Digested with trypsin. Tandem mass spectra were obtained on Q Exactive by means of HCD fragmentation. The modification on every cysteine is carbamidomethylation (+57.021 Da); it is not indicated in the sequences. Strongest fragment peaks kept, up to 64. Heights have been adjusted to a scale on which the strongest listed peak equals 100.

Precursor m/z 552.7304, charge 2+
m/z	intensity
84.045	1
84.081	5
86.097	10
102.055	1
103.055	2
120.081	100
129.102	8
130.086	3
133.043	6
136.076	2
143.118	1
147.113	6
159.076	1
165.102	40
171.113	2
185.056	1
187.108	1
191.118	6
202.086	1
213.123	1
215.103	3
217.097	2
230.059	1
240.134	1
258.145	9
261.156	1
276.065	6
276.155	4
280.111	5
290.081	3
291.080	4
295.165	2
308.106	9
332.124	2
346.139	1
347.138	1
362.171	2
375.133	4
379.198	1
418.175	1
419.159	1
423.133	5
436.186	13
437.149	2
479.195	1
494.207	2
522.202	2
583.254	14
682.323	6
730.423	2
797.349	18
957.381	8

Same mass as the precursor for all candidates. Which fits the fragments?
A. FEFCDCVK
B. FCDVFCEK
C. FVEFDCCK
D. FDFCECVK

B: FCDVFCEK.

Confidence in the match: confident
Fragment annotation: 84.045 Imm-E-H2O; 84.081 Imm-K-NH3; 102.055 Imm-E; 120.081 Imm-F; 129.102 y1-H2O; 130.086 y1-NH3; 133.043 Imm-C(cam); 147.113 y1; 187.108 internal DV-CO; 215.103 internal DV; 258.145 y2-H2O; 276.065 internal CD; 276.155 y2; 280.111 a2; 290.081 internal CE; 308.106 b2; 362.171 internal DVF; 375.133 internal CDV; 418.175 y3-H2O; 419.159 y3-NH3; 423.133 b3; 436.186 y3; 437.149 internal FCE; 479.195 y7++; 494.207 a4; 522.202 b4; 583.254 y4; 682.323 y5; 797.349 y6; 957.381 y7